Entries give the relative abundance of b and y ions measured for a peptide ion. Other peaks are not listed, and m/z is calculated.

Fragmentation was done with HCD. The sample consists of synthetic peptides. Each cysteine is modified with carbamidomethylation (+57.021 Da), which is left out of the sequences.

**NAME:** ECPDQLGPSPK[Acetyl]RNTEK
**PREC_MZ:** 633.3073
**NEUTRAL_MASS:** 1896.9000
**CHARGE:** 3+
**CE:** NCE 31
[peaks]
147.113  3 = y1
276.155  1 = y2
290.081  13 = b2
457.756  5 = y7 2+
549.799  7 = y9 2+
578.309  34 = y10 2+
634.852  15 = y11 2+
647.347  1 = y5
698.881  16 = y12 2+
756.394  14 = y13 2+
804.921  100 = y14 2+
914.505  6 = y7
1001.537  2 = y8
1098.590  7 = y9
1155.612  12 = y10
1268.696  2 = y11

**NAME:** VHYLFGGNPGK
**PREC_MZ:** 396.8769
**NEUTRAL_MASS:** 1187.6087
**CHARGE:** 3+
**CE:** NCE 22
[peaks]
147.113  3 = y1
151.097  4 = y3 2+
204.134  6 = y2
208.119  2 = y4 2+
236.629  2 = y5 2+
237.135  15 = b2
265.140  7 = y6 2+
301.187  49 = y3
338.674  8 = y7 2+
359.190  2 = b6 2+
400.198  50 = b3
415.230  9 = y4
472.251  18 = y5
513.282  61 = b4
529.273  100 = y6
660.350  8 = b5
676.341  7 = y7
717.372  4 = b6
774.393  6 = b7
888.436  1 = b8

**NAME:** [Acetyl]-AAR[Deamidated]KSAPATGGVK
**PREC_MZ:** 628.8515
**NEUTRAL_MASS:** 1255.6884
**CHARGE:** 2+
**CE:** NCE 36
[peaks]
147.113  21 = y1
185.092  20 = b2
246.181  5 = y2
303.203  7 = y3
342.177  2 = b3
360.224  17 = y4
458.267  16 = y10 2+
461.272  19 = y5
532.309  6 = y6
557.304  4 = b5
572.328  2 = y12 2+
628.341  5 = b6
629.362  91 = y7
700.399  31 = y8
787.431  100 = y9
915.526  67 = y10